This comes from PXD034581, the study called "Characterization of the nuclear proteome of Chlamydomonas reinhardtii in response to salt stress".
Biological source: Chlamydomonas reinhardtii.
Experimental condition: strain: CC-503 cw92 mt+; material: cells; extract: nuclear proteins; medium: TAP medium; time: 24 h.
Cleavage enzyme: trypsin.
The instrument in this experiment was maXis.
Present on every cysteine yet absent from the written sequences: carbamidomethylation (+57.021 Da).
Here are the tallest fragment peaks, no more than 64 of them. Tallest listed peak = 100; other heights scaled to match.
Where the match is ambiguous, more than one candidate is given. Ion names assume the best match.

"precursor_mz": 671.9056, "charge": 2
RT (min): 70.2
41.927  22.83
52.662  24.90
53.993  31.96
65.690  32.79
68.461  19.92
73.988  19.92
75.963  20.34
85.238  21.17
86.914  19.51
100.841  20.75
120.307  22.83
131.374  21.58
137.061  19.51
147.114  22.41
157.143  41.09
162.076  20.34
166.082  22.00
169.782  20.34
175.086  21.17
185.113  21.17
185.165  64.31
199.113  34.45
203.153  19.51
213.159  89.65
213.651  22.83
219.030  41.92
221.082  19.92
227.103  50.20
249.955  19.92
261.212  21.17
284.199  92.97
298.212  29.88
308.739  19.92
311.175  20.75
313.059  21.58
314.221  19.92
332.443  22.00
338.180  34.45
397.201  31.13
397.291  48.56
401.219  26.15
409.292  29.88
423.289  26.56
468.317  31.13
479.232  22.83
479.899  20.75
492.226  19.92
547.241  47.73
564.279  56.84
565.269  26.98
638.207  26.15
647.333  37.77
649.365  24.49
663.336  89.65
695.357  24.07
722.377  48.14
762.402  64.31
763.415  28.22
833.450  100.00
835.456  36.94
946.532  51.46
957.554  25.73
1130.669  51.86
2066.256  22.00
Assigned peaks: 185.165 (a2), 213.159 (b2), 284.199 (b3), 298.212 (internal ALL), 338.180 (y2), 547.241 (y4-NH3), 564.279 (y4), 663.336 (y5), 762.402 (y6), 833.450 (y7), 946.532 (y8), 1130.669 (y10)
First choice: LVALLAVVPEYR - confident, 99%
Formula: C64H107N15O16
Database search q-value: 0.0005
Protein: Uncharacterized protein (CHLRE_13g572650v5, A0A2K3CZS2)
Protein's organism: Chlamydomonas reinhardtii